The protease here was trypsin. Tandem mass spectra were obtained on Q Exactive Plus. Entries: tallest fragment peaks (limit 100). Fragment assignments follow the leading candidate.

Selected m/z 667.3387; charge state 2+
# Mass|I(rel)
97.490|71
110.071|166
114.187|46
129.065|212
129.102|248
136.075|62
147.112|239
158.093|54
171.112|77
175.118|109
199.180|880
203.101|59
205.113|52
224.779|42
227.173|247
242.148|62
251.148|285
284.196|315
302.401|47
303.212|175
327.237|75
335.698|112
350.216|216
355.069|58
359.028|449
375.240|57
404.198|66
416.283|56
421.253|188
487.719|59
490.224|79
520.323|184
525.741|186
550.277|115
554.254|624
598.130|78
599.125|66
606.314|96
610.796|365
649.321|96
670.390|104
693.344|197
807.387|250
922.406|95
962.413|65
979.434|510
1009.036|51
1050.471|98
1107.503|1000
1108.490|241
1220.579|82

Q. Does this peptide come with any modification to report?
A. Negative.

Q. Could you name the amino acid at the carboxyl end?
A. K (lysine).

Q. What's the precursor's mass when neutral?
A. 1332.663 Da [(m/z − 1.00728) × 2].

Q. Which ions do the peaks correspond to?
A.
- GA internal, 129.065
- y1-H2O, 129.102
- y1, 147.112
- LG internal, 171.112
- a2, 199.180
- b2, 227.173
- LGA internal, 242.148
- b3, 284.196
- y2, 303.212
- y7²⁺, 404.198
- y9²⁺, 490.224
- y10²⁺, 525.741
- y11²⁺, 554.254
- y5, 606.314
- y12²⁺, 610.796
- y6, 693.344
- y7, 807.387
- y8, 922.406
- y9-NH3, 962.413
- y9, 979.434
- y10, 1050.471
- y11, 1107.503
- y12, 1220.579

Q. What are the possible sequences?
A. LLGAGDNSTSDRK (confidence 99%)